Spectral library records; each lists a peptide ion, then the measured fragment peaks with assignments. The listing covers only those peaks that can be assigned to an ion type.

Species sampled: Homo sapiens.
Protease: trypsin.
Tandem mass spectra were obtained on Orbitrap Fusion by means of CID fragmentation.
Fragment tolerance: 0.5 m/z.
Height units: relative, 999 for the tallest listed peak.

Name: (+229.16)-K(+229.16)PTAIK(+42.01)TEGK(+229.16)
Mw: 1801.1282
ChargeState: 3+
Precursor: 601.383
Ion m/z | INTENSITY | Annotation
376.3 | 257 | y1
393.5 | 126 | b3^2+
429.1 | 324 | b4^2+
433.3 | 294 | y2
485.4 | 283 | b5^2+
562.3 | 299 | y3
563.5 | 94 | y3 M+1
570.7 | 999 | b6^2+
595.5 | 307 | prec-H2O^3+
621.2 | 222 | b7^2+
663.4 | 487 | y4
664.6 | 148 | y4 M+1
676.6 | 122 | b8-H2O^2+
685.5 | 177 | b8^2+
833.6 | 180 | y5
834.6 | 114 | y5 M+1
856.6 | 77 | b4
Est. probability: 99%